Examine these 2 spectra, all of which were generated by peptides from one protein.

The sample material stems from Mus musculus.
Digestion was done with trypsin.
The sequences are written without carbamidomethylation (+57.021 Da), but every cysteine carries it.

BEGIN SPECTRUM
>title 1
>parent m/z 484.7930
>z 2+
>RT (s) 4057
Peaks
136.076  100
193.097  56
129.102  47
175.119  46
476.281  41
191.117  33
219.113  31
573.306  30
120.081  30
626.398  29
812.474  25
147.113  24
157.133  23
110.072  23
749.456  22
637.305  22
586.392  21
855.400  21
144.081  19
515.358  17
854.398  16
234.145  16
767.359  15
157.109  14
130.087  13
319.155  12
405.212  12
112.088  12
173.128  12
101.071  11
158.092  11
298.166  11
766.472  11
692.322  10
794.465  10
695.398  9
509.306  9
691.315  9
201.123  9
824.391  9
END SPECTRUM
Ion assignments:
175.119: y1
626.398: y6
812.474: y7
695.398: b6
794.465: b7
157.109: y1-H2O
158.092: y1-NH3
766.472: a7
476.281: precursor-NH3++
112.088: imm(R-NH3)
Best hit: RWPVVGVR
Match confidence: very high
Could also be: nothing close

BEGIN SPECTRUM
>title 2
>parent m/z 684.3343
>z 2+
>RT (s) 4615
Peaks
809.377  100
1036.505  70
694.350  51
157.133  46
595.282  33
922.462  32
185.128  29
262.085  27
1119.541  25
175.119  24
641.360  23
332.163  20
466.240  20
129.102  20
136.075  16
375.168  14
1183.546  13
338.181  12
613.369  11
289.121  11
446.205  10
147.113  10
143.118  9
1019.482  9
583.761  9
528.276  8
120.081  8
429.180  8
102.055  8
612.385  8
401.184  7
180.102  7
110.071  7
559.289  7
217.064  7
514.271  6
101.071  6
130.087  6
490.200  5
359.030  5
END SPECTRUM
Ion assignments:
175.119: y1
338.181: y2
466.240: y3
595.282: y4
694.350: y5
809.377: y6
922.462: y7
1036.505: y8
1183.546: y9
185.128: b2
332.163: b3
446.205: b4
559.289: b5
1019.482: y8-NH3
1119.541: y9-CH4SO
583.761: y9-NH3++
429.180: b4-NH3
157.133: a2
262.085: M(ox)N internal
375.168: IM(ox)N internal
101.071: imm(Q)
102.055: imm(E)
136.075: imm(Y)
Best hit: AIM(ox)NLDVEQYR
Match confidence: very high
Could also be: nothing close

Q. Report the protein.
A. Glycerol-3-phosphate dehydrogenase, mitochondrial (Gpd2, Q64521).

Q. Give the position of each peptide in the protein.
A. AIMNLDVEQYR (125-135), RWPVVGVR (518-525).

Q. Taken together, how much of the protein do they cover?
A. 3% of the protein: 19 of 727 residues.